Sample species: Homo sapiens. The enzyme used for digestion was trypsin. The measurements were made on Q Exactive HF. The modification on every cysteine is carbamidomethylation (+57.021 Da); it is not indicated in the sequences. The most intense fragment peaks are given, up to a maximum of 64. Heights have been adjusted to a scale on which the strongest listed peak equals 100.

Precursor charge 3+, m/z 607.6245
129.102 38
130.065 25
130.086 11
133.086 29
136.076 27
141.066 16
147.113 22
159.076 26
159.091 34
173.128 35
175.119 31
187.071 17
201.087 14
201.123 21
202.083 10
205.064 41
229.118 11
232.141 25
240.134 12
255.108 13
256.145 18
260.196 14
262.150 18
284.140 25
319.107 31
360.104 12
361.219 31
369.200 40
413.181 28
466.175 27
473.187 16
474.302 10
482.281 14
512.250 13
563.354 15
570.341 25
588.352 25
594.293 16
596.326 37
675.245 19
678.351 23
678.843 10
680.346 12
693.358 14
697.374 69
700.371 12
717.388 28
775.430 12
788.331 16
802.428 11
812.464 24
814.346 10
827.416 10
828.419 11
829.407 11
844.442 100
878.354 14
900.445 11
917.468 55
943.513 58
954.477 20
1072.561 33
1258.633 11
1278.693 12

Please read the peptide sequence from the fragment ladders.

A precursor at m/z 607.6245 with charge 3+ means a neutral mass of 1819.852 Da.

y ions, from the C-terminus, starting at water plus a proton (19.018):
y1 175.119: +156.101 = R
y2 232.141: +57.022 = G
y3 369.200: +137.059 = H
y4 482.281: +113.081 = L/I
y5 596.326: +114.045 = N
y6 697.374: +101.048 = T
y7 844.442: +147.068 = F
y8 943.513: +99.071 = V
y9 1072.561: +129.048 = possibly E
y10 1258.633: +186.072 = W
Subtracting the last y ion from MH+: 562.23 = a gap, left open

With a proton (1.007) as the starting point, the b ladder from the N-terminus reads:
b2 205.064: +204.057 = a gap that fits G + M(+15.99) (order open)
b3 319.107: +114.043 = N
b4 466.175: +147.068 = F
b ion 878.354: +412.179 = a gap, left open

Across the two ladders, b 466.175 to the complement of y 1258.633: 97.06 = P

Together the steps give [204.057]NFPW[129.048]VFTNLHGR, with each open stretch written as its mass. I and L are not distinguished.

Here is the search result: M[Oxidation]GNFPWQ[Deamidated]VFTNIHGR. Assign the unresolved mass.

204.057 Da is M[Oxidation]G, whose residues add up to 204.057.
129.048 Da is Q[Deamidated], whose residues add up to 129.043.
Its calculated mass is 1819.846 Da, and the precursor gives 1819.852.

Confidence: 99%
Explained peaks: [(175.12, "y1"), (232.14, "y2"), (369.20, "y3"), (482.28, "y4"), (596.33, "y5"), (697.37, "y6"), (844.44, "y7"), (943.51, "y8"), (1072.56, "y9"), (1258.63, "y10"), (678.35, "y11 2+"), (205.06, "b2"), (319.11, "b3"), (466.18, "b4"), (878.35, "b7"), (680.35, "y6-NH3"), (827.42, "y7-NH3"), (141.07, "b2-CH4SO"), (255.11, "b3-CH4SO"), (201.12, "Q[Deamidated]V-CO internal"), (229.12, "Q[Deamidated]V internal"), (256.15, "PW-CO internal"), (284.14, "PW internal"), (413.18, "PWQ[Deamidated] internal"), (512.25, "PWQ[Deamidated]V internal"), (159.09, "imm(W)")]